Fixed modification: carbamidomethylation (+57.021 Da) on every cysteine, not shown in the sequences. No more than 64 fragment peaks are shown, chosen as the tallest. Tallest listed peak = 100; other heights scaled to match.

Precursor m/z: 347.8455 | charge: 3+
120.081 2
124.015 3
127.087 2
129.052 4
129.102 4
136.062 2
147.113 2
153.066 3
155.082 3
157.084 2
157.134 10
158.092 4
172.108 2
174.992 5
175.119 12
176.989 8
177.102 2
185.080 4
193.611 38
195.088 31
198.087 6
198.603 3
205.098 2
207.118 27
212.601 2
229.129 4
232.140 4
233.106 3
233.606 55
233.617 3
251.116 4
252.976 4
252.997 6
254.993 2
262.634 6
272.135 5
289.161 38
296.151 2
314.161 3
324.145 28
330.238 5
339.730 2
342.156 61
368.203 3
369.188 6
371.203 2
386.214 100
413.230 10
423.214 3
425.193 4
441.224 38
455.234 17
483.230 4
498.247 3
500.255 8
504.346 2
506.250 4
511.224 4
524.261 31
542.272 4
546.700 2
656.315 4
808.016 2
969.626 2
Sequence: HGFVTNPGGR
Assignment confidence: 0.99
Modifications: none
Formula: C45H68N16O13
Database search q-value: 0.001
Measured neutral mass: 1040.515 Da
Fragment ions:
120.081	imm. F
127.087	internal PG-CO
155.082	internal PG
158.092	y1-NH3
175.119	y1
177.102	internal GF-CO
193.611	y4++
195.088	b2
205.098	internal GF
232.140	y2
262.634	b5-H2O++
272.135	y3-NH3
289.161	y3
314.161	a3
324.145	b3-H2O
342.156	b3
368.203	y4-H2O
369.188	y4-NH3
386.214	y4
413.230	a4
423.214	b4-H2O
441.224	b4
483.230	y5-NH3
500.255	y5
524.261	b5-H2O
542.272	b5
656.315	b6

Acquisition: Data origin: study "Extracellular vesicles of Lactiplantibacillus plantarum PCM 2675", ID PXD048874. Conditions of this sample: organism: Lactiplantibacillus plantarum; strain: PCM 2675; material: extracellular vesicles; medium: MRS agar. Cleaved with trypsin. Acquired on Q Exactive HF.